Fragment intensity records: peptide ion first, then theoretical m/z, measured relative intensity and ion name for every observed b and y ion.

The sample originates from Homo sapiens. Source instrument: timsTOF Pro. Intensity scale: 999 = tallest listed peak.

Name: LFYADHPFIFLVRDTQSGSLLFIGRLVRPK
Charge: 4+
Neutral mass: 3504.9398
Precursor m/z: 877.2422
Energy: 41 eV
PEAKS
244.166[680] <y2>
261.160[695] <b2>
424.223[666] <b3>
495.260[405] <b4>
499.335[405] <y4>
610.287[695] <b5>
612.419[536] <y5>
728.462[999] <y13^2+>
732.390[391] <b12^2+>
747.346[333] <b6>
771.978[739] <y14^2+>
810.440[304] <b13^2+>
844.399[319] <b7>
867.954[825] <b14^2+>
886.531[348] <y16^2+>
1154.592[811] <b20^2+>
1211.134[956] <b21^2+>
//

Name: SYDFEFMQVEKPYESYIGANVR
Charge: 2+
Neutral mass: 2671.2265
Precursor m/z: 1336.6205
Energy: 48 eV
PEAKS
366.130[377] <b3>
516.289[639] <y5>
1048.408[180] <b8>
1268.627[999] <y11>
1404.614[164] <b11>
//

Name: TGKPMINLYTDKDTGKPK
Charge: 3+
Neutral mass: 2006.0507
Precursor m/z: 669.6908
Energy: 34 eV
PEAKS
244.166[519] <y2>
287.171[666] <b3>
371.699[550] <b7^2+>
372.261[333] <y3>
384.224[395] <b4>
387.229[271] <y7^2+>
428.241[201] <b8^2+>
429.282[387] <y4>
444.743[728] <y8^2+>
495.267[496] <y9^2+>
515.265[294] <b5>
530.330[77] <y5>
576.798[349] <y10^2+>
628.349[108] <b6>
633.340[426] <y11^2+>
645.357[256] <y6>
681.858[294] <b12^2+>
690.362[472] <y12^2+>
739.371[596] <b13^2+>
742.392[449] <b7>
746.904[372] <y13^2+>
773.452[496] <y7>
812.424[349] <y14^2+>
818.406[426] <b15^2+>
855.476[604] <b8>
860.951[999] <y15^2+>
882.453[410] <b16^2+>
888.479[472] <y8>
924.998[263] <y16^2+>
989.526[496] <y9>
1152.589[565] <y10>
1265.674[85] <y11>
1379.717[163] <y12>
1477.736[93] <b13>
//

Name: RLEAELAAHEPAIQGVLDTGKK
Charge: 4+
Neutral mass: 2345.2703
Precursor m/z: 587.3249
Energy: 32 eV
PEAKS
275.208[179] <y2>
300.161[51] <b5^2+>
331.198[111] <y6^2+>
332.229[144] <y3>
380.732[213] <y7^2+>
392.222[114] <b7^2+>
399.235[246] <b3>
427.740[148] <b8^2+>
433.277[519] <y4>
470.272[114] <b4>
473.272[107] <y9^2+>
496.270[440] <b9^2+>
548.304[427] <y5>
560.791[999] <b10^2+>
565.332[97] <y11^2+>
599.315[385] <b5>
609.317[394] <b11^2+>
613.859[111] <y12^2+>
644.836[916] <b12^2+>
661.388[584] <y6>
701.378[308] <b13^2+>
712.399[475] <b6>
746.910[109] <y14^2+>
760.456[51] <y7>
765.407[74] <b14^2+>
782.428[153] <y15^2+>
783.436[104] <b7>
793.918[199] <b15^2+>
817.478[331] <y8>
843.452[206] <b16^2+>
854.473[376] <b8>
874.489[58] <y17^2+>
945.536[121] <y9>
957.508[26] <b18^2+>
974.529[141] <y19^2+>
991.532[241] <b9>
1058.620[30] <y10>
1120.575[197] <b10>
1129.658[118] <y11>
//

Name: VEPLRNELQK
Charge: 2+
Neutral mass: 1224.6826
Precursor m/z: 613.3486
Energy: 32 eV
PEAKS
229.118[799] <b2>
275.171[95] <y2>
388.255[114] <y3>
517.298[228] <y4>
595.356[95] <b5>
631.341[599] <y5>
709.399[409] <b6>
787.442[95] <y6>
838.442[999] <b7>
900.526[209] <y7>
951.526[419] <b8>
997.579[657] <y8>
1079.584[676] <b9>
1126.621[190] <y9>
//

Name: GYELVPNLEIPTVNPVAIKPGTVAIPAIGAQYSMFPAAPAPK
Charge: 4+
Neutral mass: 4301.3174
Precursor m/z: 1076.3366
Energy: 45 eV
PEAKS
221.092[625] <b2>
244.166[504] <y2>
326.195[374] <y7^2+>
350.135[434] <b3>
412.255[721] <y4>
463.219[999] <b4>
483.293[374] <y5>
562.287[521] <b5>
651.382[330] <y7>
654.326[469] <y12^2+>
773.383[408] <b7>
774.898[721] <y15^2+>
798.451[582] <y8>
858.943[330] <y17^2+>
886.467[87] <b8>
929.491[96] <y9>
1015.509[96] <b9>
1016.523[96] <y10>
1101.612[87] <b21^2+>
1128.098[339] <y23^2+>
1128.594[348] <b10>
1179.587[321] <y11>
1237.189[104] <b24^2+>
1293.731[200] <b25^2+>
1307.645[87] <y12>
1425.762[104] <b13>
1435.704[217] <y14>
1587.873[443] <y32^2+>
//

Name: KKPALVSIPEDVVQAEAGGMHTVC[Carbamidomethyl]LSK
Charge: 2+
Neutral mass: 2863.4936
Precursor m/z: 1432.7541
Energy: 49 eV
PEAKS
425.287[710] <b4>
538.371[999] <b5>
637.440[674] <b6>
707.376[265] <y6>
724.472[169] <b7>
837.556[156] <b8>
//